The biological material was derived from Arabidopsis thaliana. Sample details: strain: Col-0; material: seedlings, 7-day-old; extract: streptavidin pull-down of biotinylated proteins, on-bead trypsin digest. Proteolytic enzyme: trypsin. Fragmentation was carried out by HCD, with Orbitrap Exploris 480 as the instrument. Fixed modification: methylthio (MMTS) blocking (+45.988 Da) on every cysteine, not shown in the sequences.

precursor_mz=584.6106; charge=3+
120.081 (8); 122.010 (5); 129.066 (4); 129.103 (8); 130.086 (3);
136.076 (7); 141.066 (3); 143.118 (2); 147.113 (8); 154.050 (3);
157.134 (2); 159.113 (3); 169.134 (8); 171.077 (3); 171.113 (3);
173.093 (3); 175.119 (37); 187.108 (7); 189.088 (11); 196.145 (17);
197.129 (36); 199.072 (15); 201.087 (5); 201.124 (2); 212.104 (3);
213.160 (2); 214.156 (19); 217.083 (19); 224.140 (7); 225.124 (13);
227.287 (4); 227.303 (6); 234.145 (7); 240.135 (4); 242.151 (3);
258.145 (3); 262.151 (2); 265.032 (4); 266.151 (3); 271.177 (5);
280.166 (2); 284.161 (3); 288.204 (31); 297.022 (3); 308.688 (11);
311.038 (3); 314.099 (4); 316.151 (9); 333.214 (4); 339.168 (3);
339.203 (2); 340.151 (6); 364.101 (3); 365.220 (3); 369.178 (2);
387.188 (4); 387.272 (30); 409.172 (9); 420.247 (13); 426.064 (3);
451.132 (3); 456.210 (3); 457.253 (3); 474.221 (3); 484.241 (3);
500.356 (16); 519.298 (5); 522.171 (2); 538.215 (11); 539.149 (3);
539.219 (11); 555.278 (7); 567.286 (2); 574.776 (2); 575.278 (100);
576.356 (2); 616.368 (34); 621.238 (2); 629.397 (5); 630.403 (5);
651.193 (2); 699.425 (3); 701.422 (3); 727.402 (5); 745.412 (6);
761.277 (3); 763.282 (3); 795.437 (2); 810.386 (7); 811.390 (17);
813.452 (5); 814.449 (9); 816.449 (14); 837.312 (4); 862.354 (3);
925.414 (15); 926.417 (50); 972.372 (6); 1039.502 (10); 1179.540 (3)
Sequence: SEVASVCDVAEPVSVSK
Certainty: 99%
PTMs: only the fixed ones; Monoisotopic mass: 1750.8117 Da; Share of listed intensity explained: 25%; Bonds covered: 13 of 16; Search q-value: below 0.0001; Precursor neutral mass: 1750.810 Da; Stretches of unproven order: S1-E2, C7-D8, P12-V13
Annotated peaks: {"y1-H2O": 129.103, "y1-NH3": 130.086, "y1": 147.113, "a2": 189.088, "b2-H2O": 199.072, "b2": 217.083, "y2": 234.145, "internal-VAS-H2O": 240.135, "internal-VAS": 258.145, "internal-PVS-H2O": 266.151, "internal-PVS": 284.161, "y6^2+": 308.688, "b3": 316.151, "y3": 333.214, "internal-VCD": 364.101, "b4-H2O": 369.178, "b4": 387.188, "y4": 420.247, "internal-SVCD": 451.132, "b5-H2O": 456.210, "b5": 474.221, "b6-H2O": 555.278, "y6": 616.368, "y7-H2O": 727.402, "y7": 745.412, "y8": 816.449, "b8": 837.312, "y11": 1179.540}